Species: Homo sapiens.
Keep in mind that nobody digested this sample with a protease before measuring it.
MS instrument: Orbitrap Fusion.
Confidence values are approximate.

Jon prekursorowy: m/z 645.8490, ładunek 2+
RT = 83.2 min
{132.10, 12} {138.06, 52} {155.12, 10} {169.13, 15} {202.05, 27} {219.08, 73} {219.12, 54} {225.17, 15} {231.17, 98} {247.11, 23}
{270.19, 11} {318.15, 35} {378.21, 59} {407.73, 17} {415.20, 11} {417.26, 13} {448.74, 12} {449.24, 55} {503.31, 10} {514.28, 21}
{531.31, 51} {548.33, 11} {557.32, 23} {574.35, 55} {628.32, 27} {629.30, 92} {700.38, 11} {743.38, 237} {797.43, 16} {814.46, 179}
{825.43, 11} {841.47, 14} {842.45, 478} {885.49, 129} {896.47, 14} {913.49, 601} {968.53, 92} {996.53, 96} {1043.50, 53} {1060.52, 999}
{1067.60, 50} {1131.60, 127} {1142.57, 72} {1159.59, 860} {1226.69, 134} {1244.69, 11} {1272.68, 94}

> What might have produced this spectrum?
1. RLFNDPVAM(ox)VL	99%

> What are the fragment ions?
132.10: y1 | 219.08: internal AM(ox) | 219.12: internal M(ox)V-CO | 231.17: y2 | 247.11: internal M(ox)V | 270.19: b2 | 318.15: internal VAM(ox) | 378.21: y3 | 415.20: internal PVAM(ox) | 417.26: b3 | 448.74: b8-NH3^2 | 449.24: y4 | 503.31: a4 | 514.28: b4-NH3 | 531.31: b4 | 628.32: b5-H2O | 629.30: b5-NH3 | 743.38: b6 | 814.46: a7 | 825.43: b7-NH3 | 842.45: b7 | 885.49: a8 | 896.47: b8-NH3 | 913.49: b8 | 996.53: b9-CH4SO | 1043.50: b9-NH3 | 1060.52: b9 | 1131.60: a10 | 1142.57: b10-NH3 | 1159.59: b10

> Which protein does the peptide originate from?
Dol-P-Man:Man(5)GlcNAc(2)-PP-Dol alpha-1,3-mannosyltransferase (ALG3, Q92685), residues 171 to 181.

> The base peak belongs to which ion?
The peak at m/z 1060.52 is b9: the first 9 residues (RLFNDPVAM), charge 1+.

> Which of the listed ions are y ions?
y1, y2, y3 and y4.